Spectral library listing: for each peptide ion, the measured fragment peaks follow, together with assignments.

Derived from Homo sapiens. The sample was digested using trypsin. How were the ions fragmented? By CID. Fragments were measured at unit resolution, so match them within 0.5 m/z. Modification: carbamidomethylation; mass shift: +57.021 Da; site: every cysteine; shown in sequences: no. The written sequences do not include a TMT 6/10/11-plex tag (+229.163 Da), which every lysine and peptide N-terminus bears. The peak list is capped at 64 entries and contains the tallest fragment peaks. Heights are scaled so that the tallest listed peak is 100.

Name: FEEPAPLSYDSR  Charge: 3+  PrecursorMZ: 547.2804
419.4  100 [y7++]
803.4  45 [b5+]
366.8  15 [b4++]
837.3  14 [y7+]
402.3  12 [b5++]
489.3  11
376.3  10
804.4  10 [b5+ isotope]
635.3  9 [b3+]
507.4  8 [b7++]
719.4  7
450.9  7 [b6++]
588.2  6
627.2  6 [y5+]
538.5  5
540.1  5 [y4+]
838.4  5 [y7+ isotope]
606.4  5
410.3  5
531.0  5
529.8  4
520.9  3
658.3  3
262.2  3 [y2+]
805.5  3
535.3  2
503.2  2 [y9++]
377.4  2
541.2  2 [y4+ isotope]
628.3  2 [y5+ isotope]
876.4  2
425.2  2
505.3  2
621.5  2
617.7  2
785.3  2
576.1  2
298.2  2
740.3  2 [y6+]
718.3  2
636.3  1 [b3+ isotope]
493.3  1
623.4  1
511.6  1
430.1  1
488.2  1
510.8  1
652.5  1
522.3  1
290.2  1
717.3  1
515.2  1
503.9  1
219.1  1
517.0  1
Conf.: very strong, 99%

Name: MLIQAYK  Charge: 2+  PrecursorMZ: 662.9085
474.3  100 [b2+]
587.4  88 [b3+]
738.4  85 [y4+]
851.4  71 [y5+]
654.3  70
610.4  66 [y3+]
1171.0  63
1167.6  61
361.3  61 [b1+]
964.5  58 [y6+]
539.3  52 [y2+]
715.4  50 [b4+]
376.4  43 [y1+]
230.2  42
786.4  42 [b5+]
1168.7  42
822.4  37
1169.7  36
576.9  30
949.5  28 [b6+]
626.5  26
1095.7  24
721.3  24
1166.7  22
631.1  21
723.4  21
739.4  20 [y4+ isotope]
333.3  20 [a1+]
641.6  20
852.4  20 [y5+ isotope]
965.6  18 [y6+ isotope]
736.5  16
703.6  16
527.5  16
588.4  15 [b3+ isotope]
720.3  15
716.4  15 [b4+ isotope]
603.4  15
475.3  14 [b2+ isotope]
712.5  14
1096.7  13
504.3  13
564.3  13
446.3  12 [a2+]
878.4  12
638.0  12
433.3  12
540.3  12 [y2+ isotope]
611.4  12 [y3+ isotope]
677.0  11
559.4  11 [a3+]
809.5  11
487.3  11
794.4  11
635.4  11
967.6  10
835.4  10
787.5  9 [b5+ isotope]
595.3  9
950.6  9 [b6+ isotope]
1009.5  9
737.7  8
731.2  8
687.3  8 [a4+]
Conf.: very strong, 99%

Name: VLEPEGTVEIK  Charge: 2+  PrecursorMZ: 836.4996
1101.7  100 [y8+]
765.1  87
571.3  81 [b3+]
1102.8  33 [y8+ isotope]
827.7  28 [p-H2O++]
800.4  28
329.2  25 [b1+]
442.3  24 [b2+]
873.5  24
872.4  23
489.4  21 [y2+]
797.5  20 [b5+]
799.4  20
1343.8  20 [y10+]
875.5  19 [y6+]
376.2  18 [y1+]
1515.0  15
1344.9  15 [y10+ isotope]
1183.7  15 [b9+]
1230.7  12 [y9+]
572.3  12 [b3+ isotope]
1518.0  12
543.4  12 [a3+]
1516.9  12
618.3  11 [y3+]
1296.8  11 [b10+]
1516.0  11
729.0  10
717.3  9
301.3  9 [a1+]
1442.9  8
988.5  8
818.5  8 [y5+]
782.8  8
585.3  8
819.6  8
1231.7  8 [y9+ isotope]
764.4  7
1212.7  6 [y9-H2O+]
684.4  6
809.7  6
806.8  6
1518.9  6
876.5  6 [y6+ isotope]
586.3  6
1087.5  6
1054.6  5 [b8+]
987.3  5
766.0  5
759.3  5
803.7  5
793.5  5
1083.6  5 [y8-H2O+]
1216.6  5
456.1  5
798.5  5 [b5+ isotope]
801.3  4
1329.7  4
1327.7  4
1297.7  4 [b10+ isotope]
814.7  4
874.5  4
1513.9  4
783.8  4
Conf.: very strong, 99%

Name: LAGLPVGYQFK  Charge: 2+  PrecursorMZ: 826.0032
804.7  100
1067.6  72 [y7+]
584.4  46 [b4+]
471.3  25 [b3+]
1068.7  23 [y7+ isotope]
759.7  18
816.6  18
556.3  17 [a4+]
780.7  16
1108.4  16
791.3  15
724.7  14
1237.7  14 [y9+]
1088.2  14
871.5  13 [y5+]
817.4  13
1089.6  13
764.4  13
762.5  12 [b6-H2O+]
814.5  12 [y4+]
793.8  12
787.1  11
376.2  11 [y1+]
1019.6  11
633.4  11 [y3-H2O+]
794.5  10
1308.9  10 [y10+]
811.2  10
1493.9  10
414.3  10 [b2+]
808.4  10
1497.0  10
861.3  9
813.7  9
763.6  9
523.3  9 [y2+]
990.6  9
343.3  8 [b1+]
563.3  8
792.5  8
788.1  8
1018.9  8
585.4  7 [b4+ isotope]
1076.2  7
810.2  7
683.9  7
1495.9  7
1494.8  7
790.4  7
679.8  6
1018.2  6
651.3  6 [y3+]
799.4  6
1050.9  6
1045.8  6
715.7  6
1497.9  6
890.3  6
1238.7  6 [y9+ isotope]
749.0  6
772.3  6
1159.6  5
662.3  5
652.4  5
Conf.: very strong, 99%